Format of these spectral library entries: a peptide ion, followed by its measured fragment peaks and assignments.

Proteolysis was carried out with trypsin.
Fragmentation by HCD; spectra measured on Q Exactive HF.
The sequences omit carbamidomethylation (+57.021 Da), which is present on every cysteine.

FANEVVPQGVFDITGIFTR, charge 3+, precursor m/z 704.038
picco 120.081: 100 [immonium F]
picco 129.102: 17
picco 130.065: 17
picco 136.076: 45
picco 147.113: 5
picco 158.092: 5 [y1-NH3]
picco 159.092: 27
picco 166.086: 6
picco 175.119: 33 [y1]
picco 183.149: 8
picco 186.087: 8 [int(AN)]
picco 187.144: 5 [int(IT-CO)]
picco 191.118: 11 [a2]
picco 198.123: 10 [int(PQ-CO)]
picco 200.139: 5
picco 201.123: 12 [int(EV-CO)]
picco 202.082: 4
picco 211.144: 6
picco 215.138: 6 [int(IT)]
picco 219.113: 10 [b2]
picco 226.118: 38 [int(PQ)]
picco 228.696: 5
picco 229.118: 6 [int(EV)]
picco 235.074: 6
picco 235.107: 7 [int(FD-CO)]
picco 244.093: 16 [int(NE)]
picco 246.156: 9
picco 259.139: 6 [y2-NH3]
picco 263.102: 13 [int(FD)]
picco 276.167: 7 [y2]
picco 283.140: 34 [int(PQG)]
picco 285.154: 5 [int(QGV)]
picco 292.129: 5
picco 315.129: 7 [int(ANE)]
picco 333.154: 11 [b3]
picco 343.160: 16 [int(NEV)]
picco 354.213: 17
picco 361.197: 6
picco 369.176: 5
picco 382.208: 23 [int(VPQG)]
picco 397.169: 8
picco 406.208: 7 [y3-NH3]
picco 414.197: 9 [int(ANEV)]
picco 423.234: 20 [y3]
picco 434.206: 7 [a4]
picco 462.196: 20 [b4]
picco 471.736: 5
picco 474.280: 5
picco 496.242: 7
picco 498.338: 6
picco 513.263: 5
picco 516.247: 14
picco 529.275: 7 [int(PQGVF)]
picco 533.274: 11 [a5]
picco 534.169: 4
picco 534.267: 5
picco 536.320: 10 [y4]
picco 543.259: 4 [b5-H2O]
picco 544.238: 11 [b5-NH3]
picco 561.267: 32 [b5]
picco 584.197: 9
picco 593.340: 62 [y5]
picco 598.291: 7
picco 613.291: 5
picco 615.313: 10
picco 627.278: 6
picco 632.342: 7 [a6]
picco 637.347: 11
picco 638.337: 5
picco 643.307: 17 [b6-NH3]
picco 644.304: 43 [int(PQGVFD)]
picco 647.331: 7
picco 660.334: 29 [b6]
picco 686.349: 8
picco 687.330: 6
picco 694.388: 99 [y6]
picco 696.403: 8
picco 712.477: 10
picco 717.367: 8 [y13-NH3^2]
picco 725.887: 15 [y13^2]
picco 729.386: 5
picco 743.366: 6
picco 746.383: 4
picco 747.384: 5
picco 748.377: 5
picco 765.401: 15
picco 766.415: 9 [y14-H2O^2]
picco 807.473: 51 [y7]
picco 859.454: 5
picco 922.499: 54 [y8]
picco 925.447: 5 [b9-NH3]
picco 928.468: 35
picco 942.467: 20 [b9]
picco 1041.545: 9 [b10]
picco 1051.555: 6 [y9-H2O]
picco 1069.569: 84 [y9]
picco 1168.643: 6 [y10]
picco 1225.654: 35 [y11]
picco 1243.626: 4
picco 1353.707: 5 [y12]
Est. probability: 99%

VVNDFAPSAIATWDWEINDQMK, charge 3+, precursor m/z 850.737
picco 120.081: 100 [immonium F]
picco 129.102: 33 [y1-H2O]
picco 130.065: 19
picco 130.086: 12 [y1-NH3]
picco 132.081: 8
picco 136.076: 61
picco 143.117: 6
picco 147.113: 22 [y1]
picco 155.081: 7
picco 157.133: 7
picco 159.091: 70 [immonium W]
picco 169.097: 7
picco 171.149: 27 [a2]
picco 173.128: 11
picco 175.119: 15
picco 182.080: 7
picco 183.148: 8
picco 185.091: 7
picco 185.128: 13
picco 185.164: 8
picco 187.143: 7
picco 197.129: 8
picco 199.144: 19 [b2]
picco 199.179: 8
picco 200.139: 9
picco 201.123: 24
picco 211.143: 7
picco 212.102: 7
picco 215.139: 13
picco 216.098: 7
picco 227.102: 7
picco 228.134: 13
picco 229.118: 8
picco 230.076: 8
picco 233.164: 7
picco 242.149: 6
picco 243.134: 9
picco 244.092: 7
picco 256.128: 11 [int(APS)]
picco 258.144: 7
picco 261.157: 7
picco 267.148: 11
picco 278.152: 9 [y2]
picco 283.143: 7
picco 295.143: 7
picco 302.112: 9
picco 332.198: 17
picco 341.220: 7
picco 369.216: 10 [int(PSAI)]
picco 377.140: 9
picco 403.158: 8
picco 406.215: 10 [y3]
picco 448.177: 9
picco 519.291: 6
picco 521.236: 9 [y4]
picco 530.238: 7
picco 547.247: 10
picco 561.308: 7
picco 635.279: 20 [y5]
picco 646.320: 11 [b6]
picco 676.326: 10
picco 743.437: 9
picco 748.366: 23 [y6]
picco 812.397: 7 [b8-H2O]
picco 824.414: 7
picco 832.405: 10
picco 833.422: 8
picco 841.417: 7
picco 842.413: 11
picco 862.411: 10
picco 877.405: 21 [y7]
picco 878.425: 10
picco 886.452: 7
picco 890.491: 8
picco 896.417: 7
picco 901.442: 14 [b9]
picco 915.477: 8
picco 949.434: 16
picco 972.470: 8
picco 991.541: 8
picco 997.468: 8
picco 1015.503: 6
picco 1020.476: 18
picco 1052.490: 8
picco 1053.502: 9 [y18-NH3^2]
picco 1063.488: 25 [y8]
picco 1090.570: 12
picco 1106.607: 9
picco 1111.514: 7
picco 1112.576: 8
picco 1113.560: 7
picco 1116.561: 7
picco 1178.520: 31 [y9]
picco 1211.641: 9
picco 1230.623: 7
picco 1252.630: 7
picco 1364.602: 10 [y10]
picco 1365.605: 10 [y10 M+1]
picco 1465.627: 9 [y11]
picco 1536.685: 8 [y12]
Est. probability: 99%

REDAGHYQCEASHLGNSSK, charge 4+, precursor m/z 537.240
picco 129.102: 100 [y1-H2O]
picco 130.086: 31 [y1-NH3]
picco 136.076: 67 [immonium Y]
picco 143.118: 11
picco 147.113: 48 [y1]
picco 149.045: 18
picco 157.134: 18
picco 171.113: 12
picco 173.093: 11
picco 173.129: 40
picco 175.119: 25
picco 185.129: 12
picco 185.164: 11
picco 201.124: 19
picco 203.103: 12
picco 228.685: 26
picco 234.145: 12 [y2]
picco 240.135: 10
picco 242.150: 9
picco 250.119: 14
picco 281.051: 24
picco 282.051: 25
picco 286.141: 9
picco 299.062: 51
picco 300.062: 51
picco 319.653: 35
picco 333.651: 50 [b6^2]
picco 338.700: 20
picco 358.704: 9
picco 371.697: 15 [y7^2]
picco 401.178: 18 [b3]
picco 415.038: 10
picco 415.186: 13 [b7^2]
picco 416.036: 33
picco 431.212: 15
picco 473.232: 13
picco 479.209: 32 [b8^2]
picco 479.704: 10
picco 480.237: 11
picco 488.241: 18
picco 489.283: 11
picco 492.243: 58 [y5]
picco 504.110: 23
picco 505.210: 35
picco 514.547: 17 [b13^3]
picco 516.579: 11
picco 520.245: 13
picco 528.257: 11
picco 528.767: 27
picco 529.240: 54 [b5]
picco 531.597: 11
picco 532.736: 17 [parent-H2O^4]
picco 532.982: 23 [parent-NH3^4]
picco 533.236: 18 [parent-NH3^4 M+1]
picco 535.284: 13
picco 559.230: 18 [b9^2]
picco 571.242: 12 [b15^3]
picco 573.308: 13
picco 579.248: 9
picco 582.601: 9 [y16^3]
picco 586.297: 10
picco 595.267: 16 [y11^2]
picco 603.319: 30
picco 605.328: 48 [y6]
picco 606.323: 16
picco 609.264: 18 [b16^3]
picco 615.271: 16
picco 623.751: 32 [b10^2]
picco 632.603: 13
picco 638.281: 10 [b17^3]
picco 638.936: 10
picco 644.351: 14
picco 650.291: 10 [y12-H2O^2]
picco 650.780: 24 [y12-NH3^2]
picco 659.265: 27 [b11^2]
picco 666.297: 35 [b6]
picco 666.843: 10
picco 667.313: 17
picco 673.298: 10
picco 693.777: 24 [b12-H2O^2]
picco 694.275: 24 [b12-NH3^2]
picco 702.784: 26 [b12^2]
picco 703.283: 32 [b12^2 M+1]
picco 704.318: 33
picco 716.405: 23
picco 724.364: 14
picco 740.830: 16 [y13^2]
picco 742.386: 11 [y7]
picco 771.320: 11 [b13^2]
picco 829.387: 22
picco 831.413: 28
picco 861.426: 10
picco 873.433: 29
picco 874.434: 42
picco 890.423: 26
picco 894.387: 10
picco 958.472: 10
picco 959.465: 30
picco 961.458: 14
picco 975.477: 10
Est. probability: 99%

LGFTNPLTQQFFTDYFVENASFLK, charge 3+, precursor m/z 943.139
picco 120.081: 100 [immonium F]
picco 129.102: 5 [y1-H2O]
picco 130.086: 6 [y1-NH3]
picco 136.076: 42 [immonium Y]
picco 147.113: 12 [y1]
picco 171.113: 2 [b2]
picco 183.113: 3
picco 183.148: 3 [int(PL-CO)]
picco 211.145: 2 [int(PL)]
picco 216.098: 4 [int(TN)]
picco 217.081: 4 [int(TD)]
picco 219.149: 4 [int(FV-CO)]
picco 221.129: 3 [int(FT-CO)]
picco 223.108: 2
picco 229.118: 2 [int(VE)]
picco 230.112: 4 [int(TQ)]
picco 231.113: 5 [int(FT-H2O)]
picco 240.097: 2
picco 247.143: 3 [int(FV)]
picco 248.141: 2
picco 249.123: 4 [int(FT)]
picco 251.102: 4
picco 257.124: 4 [int(QQ)]
picco 260.197: 8 [y2]
picco 267.150: 5 [int(FF-CO)]
picco 283.144: 5 [int(YF-CO)]
picco 288.135: 3 [int(GFT-H2O)]
picco 294.181: 3 [int(PLT-H2O)]
picco 295.144: 2 [int(FF)]
picco 306.145: 3 [int(GFT)]
picco 311.138: 3 [int(YF)]
picco 312.192: 2 [int(PLT)]
picco 318.182: 4 [b3]
picco 346.139: 4 [int(FTD-H2O)]
picco 358.171: 4 [int(TQQ)]
picco 364.150: 5 [int(FTD)]
picco 380.145: 3 [int(TDY)]
picco 401.219: 3 [b4-H2O]
picco 402.173: 4
picco 407.265: 9 [y3]
picco 419.231: 4 [b4]
picco 420.177: 2
picco 440.252: 4 [int(PLTQ)]
picco 457.280: 3
picco 470.240: 2
picco 488.252: 4
picco 494.297: 14 [y4]
picco 498.235: 4
picco 499.224: 3
picco 505.278: 3 [a5]
picco 511.214: 2
picco 515.264: 5 [b5-H2O]
picco 516.248: 7 [b5-NH3]
picco 527.206: 2
picco 531.216: 2
picco 533.272: 14 [b5]
picco 550.792: 2
picco 551.288: 4
picco 565.335: 7 [y5]
picco 568.310: 10 [int(PLTQQ)]
picco 613.297: 3 [b6-NH3]
picco 624.325: 4
picco 630.307: 4
picco 639.278: 2
picco 679.379: 16 [y6]
picco 698.368: 3
picco 715.383: 7 [int(PLTQQF)]
picco 726.384: 6 [b7-NH3]
picco 743.411: 9 [b7]
picco 767.332: 2
picco 790.407: 5 [y7-H2O]
picco 808.421: 34 [y7]
picco 826.449: 5 [b8-H2O]
picco 827.440: 5
picco 844.457: 6 [b8]
picco 862.452: 3
picco 868.383: 2
picco 890.461: 2 [y8-NH3]
picco 907.489: 36 [y8]
picco 954.509: 3 [b9-H2O]
picco 955.494: 3 [b9-NH3]
picco 972.516: 6 [b9]
picco 1037.536: 2 [y9-NH3]
picco 1054.557: 30 [y9]
picco 1060.504: 3
picco 1078.522: 8
picco 1082.561: 3 [b10-H2O]
picco 1083.554: 5 [b10-NH3]
picco 1100.573: 14 [b10]
picco 1217.623: 13 [y10]
picco 1229.622: 2 [b11-H2O]
picco 1230.618: 4 [b11-NH3]
picco 1247.644: 9 [b11]
picco 1332.648: 11 [y11]
picco 1433.698: 13 [y12]
picco 1580.757: 7 [y13]
picco 1610.795: 5 [b14]
picco 1611.778: 4
picco 1727.854: 3
picco 1728.831: 3
Est. probability: 99%

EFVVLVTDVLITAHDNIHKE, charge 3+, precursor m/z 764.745
picco 120.081: 100 [immonium F]
picco 129.065: 8
picco 129.102: 36
picco 130.086: 14
picco 136.075: 25
picco 141.066: 8
picco 147.113: 29
picco 158.092: 18
picco 159.092: 11
picco 169.133: 7
picco 171.113: 8
picco 171.149: 9
picco 173.128: 26
picco 175.119: 13
picco 185.165: 17
picco 186.087: 19
picco 196.144: 16
picco 197.128: 37
picco 199.144: 7
picco 199.179: 7
picco 200.139: 9
picco 201.123: 23
picco 202.083: 11
picco 207.112: 20 [y3^2]
picco 213.160: 20
picco 214.155: 69
picco 218.150: 32
picco 224.139: 13
picco 225.122: 10
picco 228.134: 7
picco 228.691: 8
picco 231.114: 11
picco 233.165: 7
picco 235.107: 11
picco 242.150: 31
picco 249.123: 46 [a2]
picco 259.108: 9 [b2-H2O]
picco 276.157: 15 [y2]
picco 277.118: 54 [b2]
picco 288.203: 21
picco 302.098: 9
picco 311.172: 11
picco 312.154: 9
picco 312.228: 9 [int(VVL)]
picco 316.151: 15 [int(VTD)]
picco 317.218: 16
picco 329.183: 11
picco 358.175: 22 [b3-H2O]
picco 364.150: 8
picco 376.185: 23 [b3]
picco 401.168: 8
picco 413.215: 17 [y3]
picco 429.237: 19 [int(LVTD)]
picco 430.303: 11
picco 431.232: 9
picco 457.245: 11 [b4-H2O]
picco 459.225: 9
picco 500.288: 7
picco 528.305: 11
picco 533.310: 12
picco 558.365: 9
picco 561.346: 9
picco 629.402: 8
picco 630.407: 8
picco 645.845: 7 [y11^2]
picco 648.376: 20
picco 730.448: 24
picco 747.382: 8
picco 755.372: 7 [y6]
picco 755.882: 36
picco 795.443: 28
picco 803.417: 16 [y14^2]
picco 829.516: 8
picco 843.536: 16
picco 844.538: 26
picco 852.952: 15 [y15^2]
picco 892.425: 14 [y7]
picco 900.554: 12
picco 909.497: 15 [y16^2]
picco 917.451: 8
picco 924.484: 37
picco 963.464: 12 [y8]
picco 989.011: 6
picco 989.510: 10
picco 1029.596: 22
picco 1030.585: 11
picco 1035.517: 8
picco 1036.540: 8
picco 1045.558: 7
picco 1053.526: 35
picco 1064.508: 32 [y9]
picco 1081.463: 13
picco 1128.662: 9
picco 1177.594: 21 [y10]
picco 1194.556: 13
picco 1200.591: 15
picco 1287.627: 55
picco 1290.675: 17 [y11]
picco 1293.634: 7
picco 1605.827: 7 [y14]
Est. probability: 99%

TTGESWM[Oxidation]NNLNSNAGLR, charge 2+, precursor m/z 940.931
picco 129.102: 14
picco 130.065: 9
picco 130.086: 16
picco 136.075: 11
picco 147.112: 6
picco 157.096: 7
picco 159.076: 8 [int(TG)]
picco 159.091: 22 [immonium W]
picco 175.103: 8
picco 175.118: 32 [y1]
picco 185.091: 10 [b2-H2O]
picco 185.128: 7
picco 187.070: 12 [int(GE)]
picco 203.102: 25 [b2]
picco 228.694: 6
picco 242.113: 27 [b3-H2O]
picco 246.123: 6
picco 253.096: 6
picco 256.166: 10
picco 260.125: 9 [b3]
picco 271.176: 5 [y2-NH3]
picco 272.172: 10
picco 274.102: 13 [int(GES)]
picco 288.119: 11 [int(TGE)]
picco 288.202: 12 [y2]
picco 334.123: 9 [int(WM[Oxidation])]
picco 345.224: 43 [y3]
picco 357.146: 6
picco 361.171: 10 [a4]
picco 371.154: 11 [b4-H2O]
picco 389.165: 16 [b4]
picco 414.169: 6
picco 416.260: 34 [y4]
picco 440.178: 10
picco 455.296: 5
picco 458.187: 10 [b5-H2O]
picco 476.197: 7 [b5]
picco 483.292: 5
picco 530.305: 26 [y5]
picco 610.290: 5 [y11^2]
picco 616.266: 7
picco 617.338: 55 [y6]
picco 626.254: 7
picco 634.285: 10
picco 644.266: 14 [b6-H2O]
picco 662.270: 5
picco 695.314: 6
picco 703.335: 5 [y12^2]
picco 703.839: 5 [y12^2 M+1]
picco 714.356: 11 [y7-NH3]
picco 731.379: 100 [y7]
picco 733.373: 8
picco 742.344: 7
picco 752.388: 8
picco 773.282: 5
picco 791.303: 6 [b7-H2O]
picco 799.371: 6
picco 807.879: 5
picco 818.371: 5
picco 831.365: 6 [y15-NH3^2]
picco 844.464: 61 [y8]
picco 855.434: 5
picco 891.403: 6
picco 901.400: 5
picco 909.428: 7
picco 909.909: 5
picco 923.400: 10
picco 923.913: 6
picco 924.450: 10
picco 931.946: 6
picco 932.428: 9
picco 958.505: 53 [y9]
picco 960.495: 7
picco 964.470: 23
picco 1055.524: 18 [y10-NH3]
picco 1056.513: 10
picco 1072.547: 97 [y10]
picco 1128.554: 7
picco 1138.563: 9
picco 1139.548: 6
picco 1155.586: 54 [y11-CH4SO]
picco 1184.569: 12
picco 1185.541: 7
picco 1202.565: 11 [y11-NH3]
picco 1203.551: 6
picco 1219.582: 48 [y11]
picco 1221.569: 11
picco 1299.580: 14
picco 1341.663: 25 [y12-CH4SO]
picco 1398.634: 11
picco 1405.662: 22 [y12]
picco 1407.637: 7
picco 1411.664: 6
picco 1428.700: 26 [y13-CH4SO]
picco 1441.665: 5
picco 1475.656: 6 [y13-NH3]
picco 1492.692: 26 [y13]
picco 1611.731: 9
picco 1614.750: 8 [y15-CH4SO]
picco 1678.747: 7 [y15]
Est. probability: 99%